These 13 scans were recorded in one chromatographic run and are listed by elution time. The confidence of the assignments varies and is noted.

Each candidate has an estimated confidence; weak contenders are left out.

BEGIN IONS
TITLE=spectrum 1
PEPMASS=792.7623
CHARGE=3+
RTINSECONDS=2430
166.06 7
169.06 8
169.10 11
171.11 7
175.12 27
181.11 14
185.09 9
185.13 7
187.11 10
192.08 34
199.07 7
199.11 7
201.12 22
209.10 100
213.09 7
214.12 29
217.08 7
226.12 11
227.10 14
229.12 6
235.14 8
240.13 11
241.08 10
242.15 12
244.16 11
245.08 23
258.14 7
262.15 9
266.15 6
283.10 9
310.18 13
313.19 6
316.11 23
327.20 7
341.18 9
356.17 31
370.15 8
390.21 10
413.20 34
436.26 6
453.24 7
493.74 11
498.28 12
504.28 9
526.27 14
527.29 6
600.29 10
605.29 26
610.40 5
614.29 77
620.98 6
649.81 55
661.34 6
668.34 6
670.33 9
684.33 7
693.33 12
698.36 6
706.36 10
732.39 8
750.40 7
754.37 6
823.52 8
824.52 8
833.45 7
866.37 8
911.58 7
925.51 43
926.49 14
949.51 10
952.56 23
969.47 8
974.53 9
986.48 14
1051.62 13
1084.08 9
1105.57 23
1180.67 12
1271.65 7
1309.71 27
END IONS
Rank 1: AHFGLPSVEKEEVEGRPPIGVK via the M+1 peak
Probability: 0.99
Competing matches: -
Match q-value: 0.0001
Protein: AP-1 complex subunit mu-2 (AP1M2, Q9Y6Q5)
Residues: 358-379
Peaks accounted for: 181.11 a2, 209.10 b2, 356.17 b3, 413.20 b4, 498.28 a5, 526.27 b5, 610.40 y6, 823.52 y8, 824.52 y8 13C, 833.45 y15²⁺, 925.51 y17²⁺, 952.56 y9, 1051.62 y10, 1084.08 y20²⁺, 1180.67 y11, 1309.71 y12

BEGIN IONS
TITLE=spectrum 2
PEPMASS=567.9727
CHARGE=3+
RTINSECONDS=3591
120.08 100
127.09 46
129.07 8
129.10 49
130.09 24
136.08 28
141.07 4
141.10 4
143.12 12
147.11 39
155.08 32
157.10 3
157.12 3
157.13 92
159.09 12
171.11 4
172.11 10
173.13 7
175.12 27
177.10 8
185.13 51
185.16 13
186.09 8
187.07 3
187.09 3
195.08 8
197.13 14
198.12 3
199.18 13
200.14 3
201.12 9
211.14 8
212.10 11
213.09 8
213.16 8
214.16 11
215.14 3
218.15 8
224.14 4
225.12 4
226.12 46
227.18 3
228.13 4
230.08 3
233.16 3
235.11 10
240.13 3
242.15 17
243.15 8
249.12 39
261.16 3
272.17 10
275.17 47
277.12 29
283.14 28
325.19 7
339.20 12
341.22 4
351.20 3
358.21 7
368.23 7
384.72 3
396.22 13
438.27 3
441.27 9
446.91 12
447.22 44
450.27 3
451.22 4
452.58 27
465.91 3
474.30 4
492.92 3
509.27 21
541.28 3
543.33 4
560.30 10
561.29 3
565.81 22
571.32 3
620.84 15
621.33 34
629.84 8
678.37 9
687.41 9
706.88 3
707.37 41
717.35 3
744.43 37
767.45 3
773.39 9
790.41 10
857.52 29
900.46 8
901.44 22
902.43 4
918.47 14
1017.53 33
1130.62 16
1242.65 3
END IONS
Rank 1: (cam)-LAGPQLVQMFIGDGAK
Probability: 0.55
Competing matches: LAGPQLVQM(cam)FIGDGAK [0.15]
The doubt is over which residue is modified.
Peaks accounted for (first sequence): 120.08 imm(F), 129.10 y1-H2O, 130.09 y1-NH3, 143.12 a1, 147.11 y1, 171.11 b1, 187.09 y4-NH3²⁺, 200.14 y2-H2O, 201.12 y2-NH3, 214.16 a2, 218.15 y2, 224.14 b2-H2O, 226.12 int. AGP, 230.08 int. GDG, 242.15 b2, 275.17 y3, 283.14 int. GPQ, 339.20 int. PQL, 341.22 int. QLV, 368.23 a4, 396.22 b4, 438.27 int. PQLV, 447.22 y5, 560.30 y6, 707.37 y7

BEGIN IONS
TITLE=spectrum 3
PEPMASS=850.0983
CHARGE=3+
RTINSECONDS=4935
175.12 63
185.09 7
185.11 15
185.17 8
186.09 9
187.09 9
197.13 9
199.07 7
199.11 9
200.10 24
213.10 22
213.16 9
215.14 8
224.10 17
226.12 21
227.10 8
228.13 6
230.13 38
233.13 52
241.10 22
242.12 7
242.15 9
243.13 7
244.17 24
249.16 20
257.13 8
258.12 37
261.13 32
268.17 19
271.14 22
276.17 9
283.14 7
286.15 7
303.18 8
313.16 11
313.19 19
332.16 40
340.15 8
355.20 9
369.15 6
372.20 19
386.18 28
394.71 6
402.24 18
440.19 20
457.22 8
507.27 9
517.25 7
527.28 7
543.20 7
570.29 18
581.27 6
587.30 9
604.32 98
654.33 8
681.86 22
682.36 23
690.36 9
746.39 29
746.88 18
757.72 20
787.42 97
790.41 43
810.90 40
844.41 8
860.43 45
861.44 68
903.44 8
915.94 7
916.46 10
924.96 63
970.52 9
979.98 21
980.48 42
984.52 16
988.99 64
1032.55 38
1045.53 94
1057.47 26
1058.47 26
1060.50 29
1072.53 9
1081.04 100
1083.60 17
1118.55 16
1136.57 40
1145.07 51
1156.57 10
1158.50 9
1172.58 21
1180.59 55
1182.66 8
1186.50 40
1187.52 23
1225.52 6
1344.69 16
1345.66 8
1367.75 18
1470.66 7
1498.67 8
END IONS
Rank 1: WAQALQEVEESSRPYLQEVQR via the M+2 peak
Probability: 0.99
Competing matches: -
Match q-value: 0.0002
Protein: Prominin-2 (PROM2, Q8N271)
Residues: 400-420
Peaks accounted for: 175.12 y1, 200.10 int. AQ, 228.13 int. VQ, 230.13 a2, 242.15 int. LQ, 258.12 b2, 271.14 int. AQA, 286.15 y2-NH3, 303.18 y2, 313.19 int. QAL, 369.15 b3-NH3, 386.18 b3, 402.24 y3, 440.19 b4-NH3, 457.22 b4, 570.29 b5, 681.86 y11²⁺, 682.36 y11²⁺ 13C, 746.39 y12²⁺, 810.90 y13²⁺, 860.43 y14²⁺, 915.94 y15-H2O²⁺, 924.96 y15²⁺, 979.98 y16-H2O²⁺, 980.48 y16-NH3²⁺, 988.99 y16²⁺, 1032.55 y8, 1045.53 y17²⁺, 1072.53 y18-NH3²⁺, 1081.04 y18²⁺, 1136.57 y19-NH3²⁺, 1145.07 y19²⁺, 1180.59 y20²⁺, 1344.69 y11-H2O

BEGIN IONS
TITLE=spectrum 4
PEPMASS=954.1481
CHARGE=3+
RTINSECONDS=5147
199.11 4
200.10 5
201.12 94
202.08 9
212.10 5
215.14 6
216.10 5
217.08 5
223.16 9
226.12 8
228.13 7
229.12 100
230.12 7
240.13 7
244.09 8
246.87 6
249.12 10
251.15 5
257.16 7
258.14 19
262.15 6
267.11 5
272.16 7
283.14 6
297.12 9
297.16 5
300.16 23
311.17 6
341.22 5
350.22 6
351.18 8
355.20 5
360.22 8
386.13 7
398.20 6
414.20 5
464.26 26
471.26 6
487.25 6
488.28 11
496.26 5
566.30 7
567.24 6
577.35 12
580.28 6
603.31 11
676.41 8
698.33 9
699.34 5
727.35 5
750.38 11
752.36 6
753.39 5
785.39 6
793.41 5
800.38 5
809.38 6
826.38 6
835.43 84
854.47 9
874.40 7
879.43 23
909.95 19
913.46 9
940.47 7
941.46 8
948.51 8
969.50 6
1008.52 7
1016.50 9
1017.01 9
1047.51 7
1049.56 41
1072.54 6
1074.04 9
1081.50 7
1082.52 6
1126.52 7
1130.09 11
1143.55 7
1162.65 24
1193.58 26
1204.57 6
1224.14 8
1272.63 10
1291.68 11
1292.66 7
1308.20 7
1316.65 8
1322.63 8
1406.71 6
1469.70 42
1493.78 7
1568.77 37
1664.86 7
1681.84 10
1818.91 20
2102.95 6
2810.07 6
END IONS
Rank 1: VEANSTLLN(deam)VHIVFEGEKEFDQNVK
Probability: 0.90
Competing matches: -
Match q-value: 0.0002
Protein: Cysteine and histidine-rich domain-containing protein 1 (CHORDC1, Q9UHD1)
Residues: 257-281
Peaks accounted for: 201.12 a2, 202.08 int. NS, 215.14 int. TL, 216.10 int. DQ-CO, 223.16 int. HI-CO, 229.12 b2, 240.13 int. EK-H2O, 244.09 int. DQ, 251.15 int. HI, 258.14 int. EK, 272.16 a3, 300.16 b3, 350.22 int. VHI, 360.22 y3, 414.20 b4, 471.26 y4-NH3, 488.28 y4, 603.31 y5, 698.33 b7-NH3, 750.38 y6, 879.43 y7, 909.95 y15²⁺, 1017.01 y17²⁺, 1047.51 b19-NH3²⁺, 1130.09 y19²⁺, 1193.58 y10, 1224.14 y21²⁺, 1272.63 y22-NH3²⁺, 1292.66 b12, 1316.65 y23²⁺, 1322.63 y11, 1469.70 y12, 1568.77 y13, 1681.84 y14, 1818.91 y15

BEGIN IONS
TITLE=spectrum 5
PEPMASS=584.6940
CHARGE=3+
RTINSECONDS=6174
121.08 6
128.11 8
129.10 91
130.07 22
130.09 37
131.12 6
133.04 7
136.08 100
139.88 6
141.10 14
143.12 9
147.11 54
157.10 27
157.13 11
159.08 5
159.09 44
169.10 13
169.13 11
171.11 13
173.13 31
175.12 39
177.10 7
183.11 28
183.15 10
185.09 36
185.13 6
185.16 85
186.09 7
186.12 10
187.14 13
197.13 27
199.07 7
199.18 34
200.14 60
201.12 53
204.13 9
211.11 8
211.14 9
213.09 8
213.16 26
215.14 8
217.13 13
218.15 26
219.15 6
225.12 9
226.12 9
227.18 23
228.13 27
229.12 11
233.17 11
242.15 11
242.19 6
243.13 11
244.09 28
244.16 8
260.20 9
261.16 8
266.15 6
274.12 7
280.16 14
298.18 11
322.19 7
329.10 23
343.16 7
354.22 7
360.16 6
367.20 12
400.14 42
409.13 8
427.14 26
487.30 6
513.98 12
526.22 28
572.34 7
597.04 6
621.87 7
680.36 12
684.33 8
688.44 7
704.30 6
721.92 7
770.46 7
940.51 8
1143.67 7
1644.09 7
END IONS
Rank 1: VLPSIVNEVLK(cam)SVVAK
Probability: 0.35
Competing matches: -
Peaks accounted for: 129.10 y1-H2O, 130.09 y1-NH3, 147.11 y1, 185.16 a2, 200.14 y2-H2O, 201.12 y2-NH3, 213.16 b2, 218.15 y2, 280.16 int. LPS-H2O, 298.18 int. LPS, 343.16 int. VNE, 513.98 y14³⁺, 572.34 y10²⁺, 621.87 y11²⁺, 688.44 y6, 721.92 y13²⁺, 770.46 y14²⁺, 1143.67 y10

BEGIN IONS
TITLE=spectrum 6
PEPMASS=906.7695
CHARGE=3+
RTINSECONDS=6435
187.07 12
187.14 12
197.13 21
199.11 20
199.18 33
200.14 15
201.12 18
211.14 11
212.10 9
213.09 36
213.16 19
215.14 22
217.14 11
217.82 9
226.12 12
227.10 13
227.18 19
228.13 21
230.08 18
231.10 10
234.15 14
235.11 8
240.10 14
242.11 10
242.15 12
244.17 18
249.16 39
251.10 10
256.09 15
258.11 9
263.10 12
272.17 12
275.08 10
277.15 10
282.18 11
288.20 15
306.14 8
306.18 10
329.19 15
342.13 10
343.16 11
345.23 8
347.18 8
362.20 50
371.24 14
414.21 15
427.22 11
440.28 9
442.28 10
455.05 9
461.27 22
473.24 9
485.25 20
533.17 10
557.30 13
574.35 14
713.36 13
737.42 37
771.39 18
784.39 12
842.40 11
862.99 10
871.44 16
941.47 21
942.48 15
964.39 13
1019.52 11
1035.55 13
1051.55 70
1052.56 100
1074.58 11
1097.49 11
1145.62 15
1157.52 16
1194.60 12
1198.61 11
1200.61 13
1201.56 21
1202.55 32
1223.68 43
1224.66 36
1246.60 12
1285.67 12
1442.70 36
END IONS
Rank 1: DGTFDNIYLHVQISNESAIDFYR via the M+1 peak
Probability: 0.85
Competing matches: -
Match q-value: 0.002
Protein: N-alpha-acetyltransferase 50 (NAA50, Q9GZZ1)
Residues: 103-125
Peaks accounted for: 256.09 b3-H2O, 485.25 y3, 713.36 y5, 771.39 y13²⁺, 871.44 y7, 1097.49 y9-NH3, 1201.56 y10, 1442.70 y12

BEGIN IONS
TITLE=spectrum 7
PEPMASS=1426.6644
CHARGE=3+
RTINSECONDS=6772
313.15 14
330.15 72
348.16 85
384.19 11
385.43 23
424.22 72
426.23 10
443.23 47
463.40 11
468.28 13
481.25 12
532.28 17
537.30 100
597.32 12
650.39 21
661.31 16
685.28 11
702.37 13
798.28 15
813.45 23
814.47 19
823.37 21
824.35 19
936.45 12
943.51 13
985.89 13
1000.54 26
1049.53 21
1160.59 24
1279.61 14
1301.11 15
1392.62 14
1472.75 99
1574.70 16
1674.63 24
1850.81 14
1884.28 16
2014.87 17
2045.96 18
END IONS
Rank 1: M(ox)LSLAEQQLVDC(cam)AQDFNNHGC(cam)QGGLPSQAFEYILYNK via the M+3 peak
Probability: 0.60
Competing matches: M(ox)LSLAEQQLVDC(cam)AQDFNNHGC(cam)Q(deam)GGLPSQAFEYILYNK via the M+2 peak [0.10]; M(ox)LSLAEQQLVDC(cam)AQDFN(deam)NHGC(cam)QGGLPSQAFEYILYNK via the M+2 peak [0.05]; M(ox)LSLAEQQLVDC(cam)AQDFNN(deam)HGC(cam)QGGLPSQAFEYILYNK via the M+2 peak [0.05]
Deamidation and a 13C precursor both add about 1 Da.
Protein: Pro-cathepsin H (CTSH, P09668)
Residues: 161-197
Peaks accounted for (first sequence): 313.15 int. PSQ, 330.15 b3-H2O, 348.16 b3, 424.22 y3, 426.23 int. LPSQ, 443.23 b4-H2O, 468.28 b5-CH4SO, 532.28 b5, 537.30 y4, 650.39 y5, 661.31 b6, 813.45 y6, 1160.59 y9, 1472.75 y12

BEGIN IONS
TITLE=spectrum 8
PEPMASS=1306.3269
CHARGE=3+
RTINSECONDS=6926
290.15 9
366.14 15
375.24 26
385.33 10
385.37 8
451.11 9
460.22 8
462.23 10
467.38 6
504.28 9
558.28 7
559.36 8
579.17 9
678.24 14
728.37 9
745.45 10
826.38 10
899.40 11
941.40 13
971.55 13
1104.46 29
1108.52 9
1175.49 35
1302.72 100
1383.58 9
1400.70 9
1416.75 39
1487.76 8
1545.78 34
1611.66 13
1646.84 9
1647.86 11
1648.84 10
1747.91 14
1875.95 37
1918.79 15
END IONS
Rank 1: SQQDTFLPHVEC(cam)GTITLIGATTENPSFQVNAALLSR via the M+1 peak
Probability: 0.85
Competing matches: -
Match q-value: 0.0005
Protein: ATPase WRNIP1 (WRNIP1, Q96S55)
Residues: 336-371
Peaks accounted for: 375.24 y3, 460.22 int. PSFQ, 559.36 y5, 899.40 b16-NH3²⁺, 971.55 y9, 1302.72 y12, 1416.75 y13, 1545.78 y14, 1646.84 y15, 1747.91 y16, 1875.95 y18

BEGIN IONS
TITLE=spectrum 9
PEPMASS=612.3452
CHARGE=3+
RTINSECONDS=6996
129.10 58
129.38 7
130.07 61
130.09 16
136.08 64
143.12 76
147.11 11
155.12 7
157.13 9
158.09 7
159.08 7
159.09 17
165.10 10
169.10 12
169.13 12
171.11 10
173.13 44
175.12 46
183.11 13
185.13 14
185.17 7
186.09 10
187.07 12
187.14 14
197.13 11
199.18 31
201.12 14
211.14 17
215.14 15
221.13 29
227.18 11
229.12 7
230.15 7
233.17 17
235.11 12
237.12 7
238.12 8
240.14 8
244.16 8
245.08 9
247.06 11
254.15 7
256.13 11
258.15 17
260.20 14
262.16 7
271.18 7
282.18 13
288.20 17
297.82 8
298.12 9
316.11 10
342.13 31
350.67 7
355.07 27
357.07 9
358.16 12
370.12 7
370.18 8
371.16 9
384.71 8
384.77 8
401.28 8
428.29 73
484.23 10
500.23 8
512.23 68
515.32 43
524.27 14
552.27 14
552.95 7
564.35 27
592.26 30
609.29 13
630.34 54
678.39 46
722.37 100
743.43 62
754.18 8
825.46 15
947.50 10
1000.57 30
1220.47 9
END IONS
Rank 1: (cam)-LPEDPLLSGLLDSPALK
Probability: 0.75
Competing matches: -
Peaks accounted for: 129.10 y1-H2O, 130.09 y1-NH3, 143.12 a1, 147.11 y1, 171.11 b1, 240.14 int. LSG-H2O, 256.13 int. SPA, 258.15 int. LSG, 260.20 y2, 282.18 int. PAL, 342.13 int. PED, 371.16 int. DSPA, 428.29 y4, 512.23 b4, 515.32 y5, 552.27 int. PEDPL, 609.29 b5, 630.34 y6, 722.37 b6, 743.43 y7, 1000.57 y10

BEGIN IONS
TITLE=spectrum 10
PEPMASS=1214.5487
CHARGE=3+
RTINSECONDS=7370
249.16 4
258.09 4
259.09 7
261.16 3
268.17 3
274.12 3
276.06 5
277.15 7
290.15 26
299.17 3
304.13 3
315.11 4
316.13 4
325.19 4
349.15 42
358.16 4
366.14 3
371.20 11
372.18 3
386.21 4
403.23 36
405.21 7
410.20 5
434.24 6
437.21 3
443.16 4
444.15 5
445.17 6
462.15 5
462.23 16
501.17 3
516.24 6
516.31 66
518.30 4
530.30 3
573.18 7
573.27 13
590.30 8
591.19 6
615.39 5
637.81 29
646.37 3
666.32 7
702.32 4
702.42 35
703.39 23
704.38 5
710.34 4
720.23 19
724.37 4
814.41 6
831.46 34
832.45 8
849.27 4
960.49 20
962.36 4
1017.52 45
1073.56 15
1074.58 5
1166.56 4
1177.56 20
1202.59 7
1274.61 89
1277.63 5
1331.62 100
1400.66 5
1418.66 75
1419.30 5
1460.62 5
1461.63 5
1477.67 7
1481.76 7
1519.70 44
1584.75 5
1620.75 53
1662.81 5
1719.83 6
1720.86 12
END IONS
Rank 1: GQYLQLQELEC(cam)DWEEVTTSGPC(cam)GEESVLLDR via the M+1 peak
Probability: 0.99
Competing matches: -
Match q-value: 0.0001
Protein: Envoplakin (EVPL, Q92817)
Residues: 1711-1741
Peaks accounted for: 249.16 int. YL-CO, 259.09 int. EE, 276.06 int. C(cam)D, 277.15 int. YL, 290.15 y2, 315.11 int. GPC(cam), 316.13 int. WE, 349.15 b3, 358.16 int. EEV, 371.20 int. LQE, 386.21 y3-NH3, 403.23 y3, 405.21 int. QYL, 434.24 a4, 445.17 int. WEE, 462.15 int. C(cam)DW, 462.23 b4, 516.31 y4, 518.30 int. YLQL, 573.27 b5-NH3, 590.30 b5, 591.19 int. EC(cam)DW, 615.39 y5, 637.81 y11²⁺, 666.32 y12²⁺, 702.42 y6, 814.41 b7-NH3, 831.46 y7, 960.49 b8, 1017.52 y9, 1073.56 b9, 1177.56 y10, 1202.59 b10, 1274.61 y11, 1331.62 y12, 1400.66 y13-H2O, 1418.66 y13, 1460.62 b12-NH3, 1461.63 b12-NH3 13C, 1477.67 b12, 1519.70 y14, 1620.75 y15, 1719.83 y16

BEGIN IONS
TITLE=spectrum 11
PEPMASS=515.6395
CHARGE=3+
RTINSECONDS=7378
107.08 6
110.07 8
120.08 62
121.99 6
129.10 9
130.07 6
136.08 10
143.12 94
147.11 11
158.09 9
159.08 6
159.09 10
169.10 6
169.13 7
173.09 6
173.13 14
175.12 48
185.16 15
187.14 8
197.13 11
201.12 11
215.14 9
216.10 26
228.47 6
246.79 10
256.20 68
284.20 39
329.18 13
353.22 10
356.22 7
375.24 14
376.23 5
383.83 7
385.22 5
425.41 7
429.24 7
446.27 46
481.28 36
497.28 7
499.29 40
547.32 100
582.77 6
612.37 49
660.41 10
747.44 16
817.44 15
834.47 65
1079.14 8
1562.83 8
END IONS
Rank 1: (cam)-LISQIVSSITASLR
Probability: 0.75
Competing matches: -
Peaks accounted for: 143.12 a1, 158.09 y1-NH3, 159.08 int. AS, 173.09 int. TA, 173.13 int. IS-CO, 175.12 y1, 187.14 int. IT-CO, 197.13 int. IT-H2O, 201.12 int. IS, 215.14 int. IT, 216.10 int. SQ, 256.20 a2, 284.20 b2, 329.18 int. ISQ, 353.22 b3-H2O, 375.24 y3, 429.24 y4-NH3, 446.27 y4, 481.28 b4-H2O, 499.29 b4, 547.32 y5, 612.37 b5, 660.41 y6, 747.44 y7, 817.44 y8-NH3, 834.47 y8

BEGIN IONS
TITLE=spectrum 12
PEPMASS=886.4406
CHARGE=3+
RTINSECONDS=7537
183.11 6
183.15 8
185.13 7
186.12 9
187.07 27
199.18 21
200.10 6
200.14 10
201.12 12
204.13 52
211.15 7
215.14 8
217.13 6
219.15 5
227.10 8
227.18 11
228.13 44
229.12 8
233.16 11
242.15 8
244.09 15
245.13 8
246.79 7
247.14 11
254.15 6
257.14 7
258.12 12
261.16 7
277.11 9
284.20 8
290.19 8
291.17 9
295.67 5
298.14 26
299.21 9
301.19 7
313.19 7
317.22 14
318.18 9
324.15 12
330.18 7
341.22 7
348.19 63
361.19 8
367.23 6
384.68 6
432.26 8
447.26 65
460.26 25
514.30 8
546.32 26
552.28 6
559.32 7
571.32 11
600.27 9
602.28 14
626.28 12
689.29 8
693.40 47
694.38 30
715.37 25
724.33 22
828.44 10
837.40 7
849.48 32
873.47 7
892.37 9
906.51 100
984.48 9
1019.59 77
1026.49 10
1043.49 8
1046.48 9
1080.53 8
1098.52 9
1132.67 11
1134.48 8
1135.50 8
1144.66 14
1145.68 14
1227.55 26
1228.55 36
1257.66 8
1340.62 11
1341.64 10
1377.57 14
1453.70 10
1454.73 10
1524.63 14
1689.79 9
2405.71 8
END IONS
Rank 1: AWN(deam)GGFSGNLEGEGFILGGVFVVGSGK via the M+1 peak
Probability: 0.70
Competing matches: AWNGGFSGN(deam)LEGEGFILGGVFVVGSGK via the M+1 peak [0.20]
Protein: Peroxiredoxin-like 2A (PRXL2A, Q9BRX8)
Residues: 165-191
Peaks accounted for (first sequence): 186.12 y2-H2O, 204.13 y2, 228.13 int. LGG, 244.09 int. GEG, 258.12 b2, 284.20 int. ILG, 291.17 y3, 318.18 int. GFI, 330.18 y4-H2O, 341.22 int. ILGG, 348.19 y4, 361.19 int. GGVF, 447.26 y5, 546.32 y6, 693.40 y7, 849.48 y9, 892.37 b9, 906.51 y10, 1019.59 y11, 1132.67 y12, 1134.48 b11, 1377.57 b14, 1524.63 b15

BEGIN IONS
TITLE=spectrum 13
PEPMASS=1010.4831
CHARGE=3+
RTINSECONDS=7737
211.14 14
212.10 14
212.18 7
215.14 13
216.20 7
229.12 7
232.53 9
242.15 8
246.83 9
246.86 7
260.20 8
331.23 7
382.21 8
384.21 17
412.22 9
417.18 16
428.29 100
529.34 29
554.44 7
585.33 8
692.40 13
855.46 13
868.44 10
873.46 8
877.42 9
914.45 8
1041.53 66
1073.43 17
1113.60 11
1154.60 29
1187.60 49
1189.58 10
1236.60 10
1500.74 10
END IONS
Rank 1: AVSEEC(cam)SYFLQTLC(cam)SVLGEYYTPALK via the M+1 peak
Probability: 0.90
Competing matches: -
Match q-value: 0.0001
Protein: A-kinase anchor protein 9 (AKAP9, Q99996)
Residues: 1194-1219
Peaks accounted for: 215.14 int. TL, 242.15 int. LQ, 260.20 y2, 331.23 y3, 428.29 y4, 529.34 y5, 692.40 y6, 855.46 y7, 1041.53 y9, 1073.43 b9, 1154.60 y10, 1500.74 y13

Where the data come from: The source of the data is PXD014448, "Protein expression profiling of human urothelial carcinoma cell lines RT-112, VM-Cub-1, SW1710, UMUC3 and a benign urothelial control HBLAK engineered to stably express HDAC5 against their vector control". Sample: Homo sapiens. Sample details: strain: RT-112; material: cultured cells; genotype: empty vector control; health: urothelial carcinoma; medium: DMEM GlutaMAX with 10% fetal calf serum. Cleavage enzyme: trypsin. Fragmentation was carried out by HCD, with Q Exactive as the instrument.